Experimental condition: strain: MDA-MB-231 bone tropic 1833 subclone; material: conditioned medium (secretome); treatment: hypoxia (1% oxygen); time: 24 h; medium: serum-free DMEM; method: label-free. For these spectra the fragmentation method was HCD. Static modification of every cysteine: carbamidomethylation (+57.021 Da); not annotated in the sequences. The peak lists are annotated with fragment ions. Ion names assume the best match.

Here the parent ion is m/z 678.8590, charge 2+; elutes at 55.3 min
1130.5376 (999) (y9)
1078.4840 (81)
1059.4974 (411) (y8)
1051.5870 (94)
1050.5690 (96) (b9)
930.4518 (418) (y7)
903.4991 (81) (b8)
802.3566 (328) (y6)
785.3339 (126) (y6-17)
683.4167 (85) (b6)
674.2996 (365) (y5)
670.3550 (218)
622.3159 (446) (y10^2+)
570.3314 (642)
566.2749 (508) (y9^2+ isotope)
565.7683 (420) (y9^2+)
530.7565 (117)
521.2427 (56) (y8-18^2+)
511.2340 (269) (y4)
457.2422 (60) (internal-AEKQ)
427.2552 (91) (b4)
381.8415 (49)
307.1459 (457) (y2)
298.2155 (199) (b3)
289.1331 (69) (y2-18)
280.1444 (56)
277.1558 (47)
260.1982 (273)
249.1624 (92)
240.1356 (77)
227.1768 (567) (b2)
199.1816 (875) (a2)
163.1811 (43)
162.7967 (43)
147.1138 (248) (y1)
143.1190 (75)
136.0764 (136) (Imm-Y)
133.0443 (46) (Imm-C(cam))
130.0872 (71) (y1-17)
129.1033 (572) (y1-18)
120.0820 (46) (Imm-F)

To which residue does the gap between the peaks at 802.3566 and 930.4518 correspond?
The distance between the peaks is 128.0952, which fits the residue mass of lysine (K), 128.0950.

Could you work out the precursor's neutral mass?
1355.703 Da, where the mass equals 2 times (m/z − 1.00728).

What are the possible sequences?
- LLAEKQYGFCK (prob. 99%)

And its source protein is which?
Alpha-2-HS-glycoprotein (AHSG, P02765), residues 221 to 231.

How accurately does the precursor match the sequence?
Using the theoretical m/z of 678.8527, one obtains an error of +9.3 ppm.

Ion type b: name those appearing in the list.
b2, b3, b4, b6, b8 and b9.